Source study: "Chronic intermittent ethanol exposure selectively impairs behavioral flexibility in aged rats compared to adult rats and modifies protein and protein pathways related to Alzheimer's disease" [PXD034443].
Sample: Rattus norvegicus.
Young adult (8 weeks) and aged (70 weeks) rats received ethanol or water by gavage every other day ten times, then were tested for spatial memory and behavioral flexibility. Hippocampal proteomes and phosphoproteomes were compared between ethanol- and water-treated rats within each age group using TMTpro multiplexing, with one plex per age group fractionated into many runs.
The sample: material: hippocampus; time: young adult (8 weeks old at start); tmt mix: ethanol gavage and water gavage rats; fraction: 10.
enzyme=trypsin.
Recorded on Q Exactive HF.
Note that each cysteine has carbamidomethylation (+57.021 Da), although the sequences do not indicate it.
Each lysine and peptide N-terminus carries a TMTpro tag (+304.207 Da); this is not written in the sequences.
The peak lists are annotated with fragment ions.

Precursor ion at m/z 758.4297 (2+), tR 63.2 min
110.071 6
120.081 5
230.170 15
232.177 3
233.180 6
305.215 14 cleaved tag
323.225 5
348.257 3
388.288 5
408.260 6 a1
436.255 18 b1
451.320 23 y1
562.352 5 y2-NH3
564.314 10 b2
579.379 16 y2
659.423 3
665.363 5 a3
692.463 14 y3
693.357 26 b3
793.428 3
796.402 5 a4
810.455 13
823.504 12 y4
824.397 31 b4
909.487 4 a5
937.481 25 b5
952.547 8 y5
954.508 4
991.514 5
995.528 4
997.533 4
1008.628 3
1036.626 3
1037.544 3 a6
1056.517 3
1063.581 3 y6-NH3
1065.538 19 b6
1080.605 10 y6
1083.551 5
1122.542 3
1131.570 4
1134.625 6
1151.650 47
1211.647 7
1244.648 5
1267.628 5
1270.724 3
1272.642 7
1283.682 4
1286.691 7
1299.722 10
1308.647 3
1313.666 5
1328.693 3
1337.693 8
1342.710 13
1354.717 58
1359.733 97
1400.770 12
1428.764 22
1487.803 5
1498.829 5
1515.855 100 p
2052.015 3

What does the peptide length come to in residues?
The peptide is 7 residues long.

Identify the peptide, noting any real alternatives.
MQEMLQK (confidence 99%)

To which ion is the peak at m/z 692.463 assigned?
m/z 692.463 is identified as y3, representing the last 3 residues (LQK), charge 1+.

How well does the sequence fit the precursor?
Calc. m/z 758.4296, error +0.2 ppm.